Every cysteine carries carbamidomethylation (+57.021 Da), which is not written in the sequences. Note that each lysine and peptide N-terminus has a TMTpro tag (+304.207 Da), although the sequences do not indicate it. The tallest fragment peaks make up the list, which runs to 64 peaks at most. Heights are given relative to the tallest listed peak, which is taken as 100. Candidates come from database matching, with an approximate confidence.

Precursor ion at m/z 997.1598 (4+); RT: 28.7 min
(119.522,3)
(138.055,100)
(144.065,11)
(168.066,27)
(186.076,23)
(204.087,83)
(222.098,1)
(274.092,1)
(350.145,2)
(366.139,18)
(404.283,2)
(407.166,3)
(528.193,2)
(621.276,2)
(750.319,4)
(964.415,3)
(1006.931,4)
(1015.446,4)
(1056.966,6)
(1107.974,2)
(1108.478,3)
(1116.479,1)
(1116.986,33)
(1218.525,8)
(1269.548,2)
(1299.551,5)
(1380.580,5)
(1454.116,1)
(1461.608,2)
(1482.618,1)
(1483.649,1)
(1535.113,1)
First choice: VNGSCEDVDECATGGR with an N-glycan of about 1956 Da, composition not settled
Estimated confidence: probable
Runners-up: none found
Observed mass: 3984.610 Da
Fragment assignments: 621.276 y6, 750.319 y7, 964.415 y9, 404.283 b1, 138.055 oxonium HexNAc fragment, 144.065 oxonium HexNAc fragment, 168.066 oxonium HexNAc-2H2O, 186.076 oxonium HexNAc-H2O, 204.087 oxonium HexNAc, 366.139 oxonium HexHexNAc, 528.193 oxonium Hex2HexNAc, 1015.446 Y0 2+, 1116.986 Y1 2+, 1218.525 Y2 2+, 1299.551 Y3 2+, 1380.580 Y4 2+, 1461.608 Y5 2+

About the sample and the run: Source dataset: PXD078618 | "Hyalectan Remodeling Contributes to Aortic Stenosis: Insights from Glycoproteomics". The sample under study is from Homo sapiens. Sample details: material: aortic valve leaflet; extract: guanidine HCl extract, glycopeptide enriched (HILIC-Z); multiplexed groups: control valve, noncalcified and calcified regions of diseased valve, pooled reference. enzyme=trypsin. Precursors were fragmented using HCD; instrument: Orbitrap Ascend.